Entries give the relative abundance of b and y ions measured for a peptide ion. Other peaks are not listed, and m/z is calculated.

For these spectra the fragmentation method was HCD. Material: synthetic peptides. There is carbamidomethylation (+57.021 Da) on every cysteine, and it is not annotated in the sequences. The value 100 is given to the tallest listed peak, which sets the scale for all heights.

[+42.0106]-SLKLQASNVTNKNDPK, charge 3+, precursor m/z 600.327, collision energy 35
BEGIN PEAKS
- {147.113, 13} = y1
- {244.166, 100} = y2
- {306.689, 2} = b5(2+)
- {342.208, 1} = b6(2+)
- {371.229, 5} = b3
- {458.248, 1} = y8(2+)
- {473.235, 4} = y4
- {484.313, 12} = b4
- {492.280, 1} = b9(2+)
- {594.304, 1} = y11(2+)
- {601.330, 2} = y5
- {612.372, 8} = b5
- {658.334, 2} = y12(2+)
- {683.409, 4} = b6
- {714.876, 2} = y13(2+)
- {715.373, 7} = y6
- {720.894, 1} = b13(2+)
- {778.407, 13} = b14(2+)
- {778.923, 9} = y14(2+)
- {816.421, 13} = y7
- {884.484, 4} = b8
- {915.489, 2} = y8
- {983.552, 1} = b9
- {1029.532, 1} = y9
- {1116.564, 2} = y10
- {1187.601, 2} = y11
- {1198.643, 1} = b11
END PEAKS

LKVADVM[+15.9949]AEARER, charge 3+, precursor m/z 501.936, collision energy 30
BEGIN PEAKS
- {175.119, 5} = y1
- {242.186, 14} = b2
- {266.154, 3} = y4(2+)
- {341.255, 6} = b3
- {439.711, 1} = y7(2+)
- {489.245, 12} = y8(2+)
- {531.300, 2} = y4
- {546.759, 7} = y9(2+)
- {582.277, 38} = y10(2+)
- {600.824, 8} = b11(2+)
- {631.812, 100} = y11(2+)
- {695.859, 9} = y12(2+)
END PEAKS

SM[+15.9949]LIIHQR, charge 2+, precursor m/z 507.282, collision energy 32
BEGIN PEAKS
- {175.119, 18} = y1
- {235.075, 81} = b2
- {277.164, 2} = y4(2+)
- {303.178, 16} = y2
- {333.706, 2} = y5(2+)
- {348.159, 44} = b3
- {390.248, 17} = y6(2+)
- {440.236, 45} = y3
- {461.243, 8} = b4
- {463.766, 9} = y7(2+)
- {553.320, 100} = y4
- {666.405, 78} = y5
- {779.489, 95} = y6
END PEAKS